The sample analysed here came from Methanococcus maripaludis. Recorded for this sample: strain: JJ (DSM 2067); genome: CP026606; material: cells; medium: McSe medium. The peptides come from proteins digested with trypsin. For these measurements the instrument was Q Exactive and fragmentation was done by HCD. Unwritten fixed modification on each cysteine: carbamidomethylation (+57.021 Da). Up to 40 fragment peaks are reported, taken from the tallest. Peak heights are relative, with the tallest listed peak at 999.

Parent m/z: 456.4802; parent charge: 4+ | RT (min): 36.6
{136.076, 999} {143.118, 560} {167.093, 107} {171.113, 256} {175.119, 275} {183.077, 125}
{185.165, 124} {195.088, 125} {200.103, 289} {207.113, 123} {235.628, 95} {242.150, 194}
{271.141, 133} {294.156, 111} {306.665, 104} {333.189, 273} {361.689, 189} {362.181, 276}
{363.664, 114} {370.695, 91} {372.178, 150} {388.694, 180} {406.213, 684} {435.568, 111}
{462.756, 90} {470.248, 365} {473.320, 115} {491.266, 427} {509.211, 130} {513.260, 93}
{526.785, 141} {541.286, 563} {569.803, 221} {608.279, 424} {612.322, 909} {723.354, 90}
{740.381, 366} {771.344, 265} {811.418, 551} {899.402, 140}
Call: VGHQGEYAGIAQAAHSAR
Confidence: 99%
Modifications: none
Chemical formula: C77H119N27O25
Bond coverage: 12 of 17
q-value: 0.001
Measured neutral mass: 1821.892 Da
Termini: one end was not made by the enzyme
Residues the ladder does not order: V1-H3, Q4-E6, S16-A17
Marked peaks:
{136.076, 999} [immonium Y] {143.118, 560} [internal GI-CO] {167.093, 107} [internal GH-CO] {171.113, 256} [internal GI] {175.119, 275} [y1] {183.077, 125} [none]
{185.165, 124} [none] {195.088, 125} [internal GH] {200.103, 289} [internal AQ] {207.113, 123} [none] {235.628, 95} [y4++] {242.150, 194} [internal AGI]
{271.141, 133} [internal AQA] {294.156, 111} [b3] {306.665, 104} [y6++] {333.189, 273} [y3] {361.689, 189} [y7-H2O++] {362.181, 276} [y7-NH3++]
{363.664, 114} [none] {370.695, 91} [y7++] {372.178, 150} [none] {388.694, 180} [none] {406.213, 684} [y8++] {435.568, 111} [none]
{462.756, 90} [y9++] {470.248, 365} [y4] {473.320, 115} [none] {491.266, 427} [y10++] {509.211, 130} [none] {513.260, 93} [none]
{526.785, 141} [y11++] {541.286, 563} [y5] {569.803, 221} [none] {608.279, 424} [b6] {612.322, 909} [y6] {723.354, 90} [y7-NH3]
{740.381, 366} [y7] {771.344, 265} [b7] {811.418, 551} [y8] {899.402, 140} [b9]